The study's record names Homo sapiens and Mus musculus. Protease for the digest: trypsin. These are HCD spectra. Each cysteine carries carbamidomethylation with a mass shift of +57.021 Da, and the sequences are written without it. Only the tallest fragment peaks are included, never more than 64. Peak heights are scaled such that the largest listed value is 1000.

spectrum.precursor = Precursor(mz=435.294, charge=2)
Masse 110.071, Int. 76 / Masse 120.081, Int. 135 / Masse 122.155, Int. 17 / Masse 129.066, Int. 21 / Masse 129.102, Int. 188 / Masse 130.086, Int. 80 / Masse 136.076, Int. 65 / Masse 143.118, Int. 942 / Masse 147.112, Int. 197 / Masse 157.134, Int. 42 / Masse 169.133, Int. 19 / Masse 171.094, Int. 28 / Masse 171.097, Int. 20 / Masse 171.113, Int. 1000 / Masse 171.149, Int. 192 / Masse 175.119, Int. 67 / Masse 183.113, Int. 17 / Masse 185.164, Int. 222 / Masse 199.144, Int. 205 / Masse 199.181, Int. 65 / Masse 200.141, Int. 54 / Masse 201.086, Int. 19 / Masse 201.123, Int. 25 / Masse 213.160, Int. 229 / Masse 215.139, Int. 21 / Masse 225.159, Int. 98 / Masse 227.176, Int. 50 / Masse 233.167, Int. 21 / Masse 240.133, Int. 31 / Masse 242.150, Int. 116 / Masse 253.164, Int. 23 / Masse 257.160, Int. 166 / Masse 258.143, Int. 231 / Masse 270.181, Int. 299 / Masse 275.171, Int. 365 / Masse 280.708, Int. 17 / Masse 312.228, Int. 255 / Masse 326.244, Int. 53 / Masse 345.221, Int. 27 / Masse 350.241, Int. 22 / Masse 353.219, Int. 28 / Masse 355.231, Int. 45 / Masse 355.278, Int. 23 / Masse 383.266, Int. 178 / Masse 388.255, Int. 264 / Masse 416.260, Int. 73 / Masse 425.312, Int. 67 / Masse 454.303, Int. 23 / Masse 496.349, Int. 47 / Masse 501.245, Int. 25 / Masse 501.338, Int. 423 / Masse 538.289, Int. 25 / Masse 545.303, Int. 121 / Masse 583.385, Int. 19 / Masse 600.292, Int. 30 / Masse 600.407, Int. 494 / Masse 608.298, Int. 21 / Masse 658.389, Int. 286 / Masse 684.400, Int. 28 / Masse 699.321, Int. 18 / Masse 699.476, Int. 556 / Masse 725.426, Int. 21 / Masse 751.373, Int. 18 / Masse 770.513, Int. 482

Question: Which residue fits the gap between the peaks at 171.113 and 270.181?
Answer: With a residue mass of 99.068, valine (V) matches the gap of 99.068.

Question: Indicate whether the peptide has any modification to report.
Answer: Nope.

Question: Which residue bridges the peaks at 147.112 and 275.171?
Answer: Here the gap is 128.059, a match for glutamine (Q) with its residue mass of 128.059.

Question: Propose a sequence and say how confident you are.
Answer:
- VAVVLIQK (near certain, 99%)

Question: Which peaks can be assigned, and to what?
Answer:
b2	171.113
a2	143.118
y6	699.476
y5	600.407
y7	770.513
y4	501.338
y2	275.171
b3	270.181
y3	388.255
internal VVL	312.228
y2-NH3	258.143
internal VL	213.160
internal VL-CO	185.164
internal VV	199.144
y1	147.112
internal VV-CO	171.149
y1-H2O	129.102
internal AVVL	383.266
y2-H2O	257.160
internal IQ	242.150
y1-NH3	130.086
internal VVLI	425.312
internal LI-CO	199.181
internal VLI	326.244
internal LI	227.176
internal LIQ	355.231
internal VLIQ	454.303
y6(2+)	350.241
y5-NH3	583.385

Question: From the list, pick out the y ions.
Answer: y1, y2, y3, y4, y5, y6 and y7.

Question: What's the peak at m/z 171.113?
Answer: The peak at m/z 171.113 is the ion b2, which here means the first 2 residues (VA), charge 1+.